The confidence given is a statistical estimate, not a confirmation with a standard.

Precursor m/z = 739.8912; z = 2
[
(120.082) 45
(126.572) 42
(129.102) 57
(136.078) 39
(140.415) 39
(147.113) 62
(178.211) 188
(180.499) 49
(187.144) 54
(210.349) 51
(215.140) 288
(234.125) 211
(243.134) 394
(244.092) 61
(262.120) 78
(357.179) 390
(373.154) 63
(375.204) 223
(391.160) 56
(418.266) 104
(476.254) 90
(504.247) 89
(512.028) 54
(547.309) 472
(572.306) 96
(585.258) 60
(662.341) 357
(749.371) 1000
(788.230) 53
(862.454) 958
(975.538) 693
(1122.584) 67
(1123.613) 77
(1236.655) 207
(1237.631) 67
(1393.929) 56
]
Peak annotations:
mz,ion
147.113,y1 +K
418.266,y4 +GTI
547.309,y5 +E
662.341,y6 +N[Deamidated]
749.371,y7 +S
862.454,y8 +I
975.538,y9 +L
1236.655,y11 +NF
243.134,b2 +LE
357.179,b3 +N
504.247,b4 +F
129.102,y1-H2O
215.140,a2
476.254,a4
234.125,NF-CO internal
244.092,EN internal
262.120,NF internal
373.154,ENF-H2O internal
375.204,NFL internal
391.160,ENF internal
120.082,immonium F
Proposed sequence: LENFLISN[Deamidated]EGTIK
Reliability: 0.99
Elemental formula: C66H107N15O23
Calculated mass: 1477.7664 Da
Intensity explained: 86%
Backbone bonds with an ion: 9 of 12
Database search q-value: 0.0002
Measured neutral mass: 1477.768 Da
Order taken from the database: L1-E2, G10-I12

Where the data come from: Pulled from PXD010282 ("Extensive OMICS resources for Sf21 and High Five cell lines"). Species listed for the study: Spodoptera frugiperda and Trichoplusia ni. The sample: strain: High Five; material: cells; extract: tryptic peptides, high pH reversed-phase prefractionated; method: MaxQuant Andromeda peak list, HCD FTMS. The peptides come from proteins digested with trypsin. Processing: isotope clusters collapsed and converted to charge 1; other peaks left as measured.